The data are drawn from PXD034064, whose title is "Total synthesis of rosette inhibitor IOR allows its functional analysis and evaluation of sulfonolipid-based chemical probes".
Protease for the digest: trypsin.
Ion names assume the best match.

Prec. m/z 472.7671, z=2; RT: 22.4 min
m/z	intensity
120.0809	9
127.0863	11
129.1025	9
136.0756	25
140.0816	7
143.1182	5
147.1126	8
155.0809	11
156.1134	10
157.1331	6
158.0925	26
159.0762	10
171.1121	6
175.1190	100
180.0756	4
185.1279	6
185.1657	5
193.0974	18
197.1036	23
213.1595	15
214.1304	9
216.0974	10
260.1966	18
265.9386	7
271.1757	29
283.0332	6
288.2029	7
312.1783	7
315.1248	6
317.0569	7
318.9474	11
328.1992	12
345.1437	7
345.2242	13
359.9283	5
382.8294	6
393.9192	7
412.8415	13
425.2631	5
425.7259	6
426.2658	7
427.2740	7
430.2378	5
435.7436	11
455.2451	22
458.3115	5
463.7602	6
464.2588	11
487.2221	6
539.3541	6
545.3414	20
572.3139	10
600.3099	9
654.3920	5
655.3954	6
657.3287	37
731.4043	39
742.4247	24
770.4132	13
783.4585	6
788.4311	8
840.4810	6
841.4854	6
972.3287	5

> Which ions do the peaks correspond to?
175.12: y1 +R | 288.20: y2 +L | 345.22: y3 +G | 458.31: y4 +L | 545.34: y5 +S | 731.40: y7 +GE | 214.13: b2 +GR | 487.22: b5 +GES | 600.31: b6 +L | 657.33: b7 +G | 770.41: b8 +L | 158.09: y1-NH3 | 271.18: y2-NH3 | 328.20: y3-NH3 | 435.74: y8-NH3²⁺ | 197.10: b2-NH3 | 572.31: a6 | 742.42: a8 | 463.76: precursor-H2O²⁺ | 464.26: precursor-NH3²⁺ | 143.12: int(LG-CO) | 171.11: int(LG)

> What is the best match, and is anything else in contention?
GRGESLGLR
Confidence in the match: 0.99

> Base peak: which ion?
m/z 175.1190 represents y1, namely the last residue (R), charge 1+.

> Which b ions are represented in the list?
b2, b5, b6, b7 and b8.